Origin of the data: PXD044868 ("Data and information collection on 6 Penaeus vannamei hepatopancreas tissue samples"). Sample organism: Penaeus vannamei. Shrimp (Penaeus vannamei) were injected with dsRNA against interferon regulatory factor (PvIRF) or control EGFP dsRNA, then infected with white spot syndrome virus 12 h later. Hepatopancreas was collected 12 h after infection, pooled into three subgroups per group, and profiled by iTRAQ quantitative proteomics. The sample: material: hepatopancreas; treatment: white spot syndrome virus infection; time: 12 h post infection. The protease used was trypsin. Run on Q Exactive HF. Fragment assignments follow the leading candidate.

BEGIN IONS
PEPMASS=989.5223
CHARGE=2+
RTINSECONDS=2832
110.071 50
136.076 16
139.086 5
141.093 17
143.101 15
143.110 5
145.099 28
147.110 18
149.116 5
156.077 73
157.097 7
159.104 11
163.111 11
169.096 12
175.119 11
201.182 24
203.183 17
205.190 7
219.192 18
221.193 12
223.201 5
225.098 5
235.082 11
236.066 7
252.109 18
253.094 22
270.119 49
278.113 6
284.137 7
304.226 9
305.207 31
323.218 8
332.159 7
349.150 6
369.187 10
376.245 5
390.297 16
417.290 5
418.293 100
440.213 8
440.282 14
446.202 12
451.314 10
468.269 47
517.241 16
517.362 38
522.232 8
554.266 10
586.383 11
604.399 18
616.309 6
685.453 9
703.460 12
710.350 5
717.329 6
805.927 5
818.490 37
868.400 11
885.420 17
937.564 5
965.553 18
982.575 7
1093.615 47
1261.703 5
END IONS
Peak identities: imm(H) (110.071), imm(Y) (136.076), y1 (156.077), internal PA (169.096), y2-H2O (252.109), y2-NH3 (253.094), y2 (270.119), internal YN (278.113), internal PAY (332.159), internal AYN (349.150), y3 (369.187), a1 (390.297), b1 (418.293), internal PAYN (446.202), internal PAYNA (517.241), b2 (517.362), y5 (554.266), b3-H2O (586.383), b3 (604.399), internal PAYNAV (616.309), b4-H2O (685.453), b4 (703.460), y6 (717.329), b5 (818.490), y8-NH3 (868.400), y8 (885.420), a6 (937.564), b6 (965.553), b7 (1093.615), b9 (1261.703)
Peptide: [+304.2054]-IVSVDFQPAYNAVNH
Conf.: 0.99
Other candidates: none
Modified residues: an iTRAQ 8-plex tag on the N-terminus
Elemental formula: C83[13C]7H136N23[15N]O26
Calculated monoisotopic mass: 1977.0263 Da
Matched intensity: 62%
Order taken from the database: P8-A9, N11-A12